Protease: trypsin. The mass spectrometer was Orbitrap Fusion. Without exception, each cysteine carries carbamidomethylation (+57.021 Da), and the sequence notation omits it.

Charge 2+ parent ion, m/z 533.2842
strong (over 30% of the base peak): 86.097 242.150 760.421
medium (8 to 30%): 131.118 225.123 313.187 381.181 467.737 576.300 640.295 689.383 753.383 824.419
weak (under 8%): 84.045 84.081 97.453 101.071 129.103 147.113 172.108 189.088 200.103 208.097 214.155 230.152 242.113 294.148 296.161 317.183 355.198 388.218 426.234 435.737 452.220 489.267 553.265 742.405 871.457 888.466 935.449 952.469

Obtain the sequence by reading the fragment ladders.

With a charge of 2+, the precursor at m/z 533.2842 amounts to 1064.554 Da as a neutral molecule.

Stepping through the y ions from the C-terminus, beginning from water plus a proton (19.018):
y1 147.113: +128.095 = K
y2 294.148: +147.035 = M(+15.99)
y3 381.181: +87.033 = S
y4 452.220: +71.039 = A
y5 553.265: +101.045 = T
y6 640.295: +87.030 = S
y7 753.383: +113.088 = L/I
y8 824.419: +71.036 = A
y9 952.469: +128.050 = Q
Delta mass, final y ion to intact peptide (MH+): 113.09 = L/I

b ladder (N-terminus first), start = proton (1.007):
b2 242.150: +241.143 = a gap that could be L/I + Q
b3 313.187: +71.037 = A

Match = IQALSTASM[Oxidation]K, mass (calc.) = 1064.554 Da. Telling L from I takes more than these masses.

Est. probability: 99%
Fragment annotation: 147.113: y1, 294.148: y2, 381.181: y3, 452.220: y4, 553.265: y5, 640.295: y6, 753.383: y7, 824.419: y8, 952.469: y9, 242.150: b2, 313.187: b3, 129.103: y1-H2O, 230.152: y2-CH4SO, 317.183: y3-CH4SO, 388.218: y4-CH4SO, 489.267: y5-CH4SO, 576.300: y6-CH4SO, 689.383: y7-CH4SO, 760.421: y8-CH4SO, 935.449: y9-NH3, 467.737: y9-H2O^2, 225.123: b2-NH3, 296.161: b3-NH3, 214.155: a2, 172.108: int(QA-CO), 189.088: int(ST), 200.103: int(QA), 84.045: imm. Q-NH3, 84.081: imm. K-NH3, 86.097: imm. L/I, 101.071: imm. Q